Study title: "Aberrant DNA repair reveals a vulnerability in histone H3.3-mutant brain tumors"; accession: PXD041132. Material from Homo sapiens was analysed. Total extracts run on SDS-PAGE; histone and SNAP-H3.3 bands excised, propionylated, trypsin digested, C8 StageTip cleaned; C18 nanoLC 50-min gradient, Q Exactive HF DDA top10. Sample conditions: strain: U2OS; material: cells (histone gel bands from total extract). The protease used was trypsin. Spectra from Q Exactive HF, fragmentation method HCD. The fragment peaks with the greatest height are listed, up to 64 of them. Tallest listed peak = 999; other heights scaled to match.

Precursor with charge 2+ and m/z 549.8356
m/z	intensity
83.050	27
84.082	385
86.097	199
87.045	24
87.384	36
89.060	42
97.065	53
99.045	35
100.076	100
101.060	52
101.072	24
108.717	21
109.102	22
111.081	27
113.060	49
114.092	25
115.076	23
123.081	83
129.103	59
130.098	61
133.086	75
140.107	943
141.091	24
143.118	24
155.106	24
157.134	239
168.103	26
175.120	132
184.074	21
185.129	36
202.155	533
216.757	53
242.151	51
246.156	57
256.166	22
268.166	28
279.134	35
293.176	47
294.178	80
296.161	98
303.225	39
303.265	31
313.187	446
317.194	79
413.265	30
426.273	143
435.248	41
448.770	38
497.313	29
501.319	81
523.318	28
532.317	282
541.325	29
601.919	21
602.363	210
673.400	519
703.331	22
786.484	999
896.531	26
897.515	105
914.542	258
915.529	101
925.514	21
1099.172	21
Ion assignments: y1 = 175.120, y2 = 246.156, y3 = 317.194, y4 = 501.319, y5 = 602.363, y6 = 673.400, y7 = 786.484, y8 = 914.542, b2 = 313.187, b3 = 426.273, b4 = 497.313, y8-H2O = 896.531, y8-NH3 = 897.515, y8-H2O 2+ = 448.770, b2-NH3 = 296.161, a1 = 157.134, parent-NH3 2+ = 541.325, int(LA) = 185.129, int(QL) = 242.151, int(K[+56.0262]A) = 256.166, imm(L/I) = 86.097, imm(Q) = 101.072
Possible identities:
1. K[+56.0262]QLATK[+56.0262]AAR	90%
Chemical formula: C48H87N15O14
Calculated mass: 1097.6557 Da
Precursor mass error: +0.9 ppm
Intensity explained: 51%
Bonds covered: 8 of 8
Measured neutral mass: 1097.657 Da
Residues the ladder does not order: none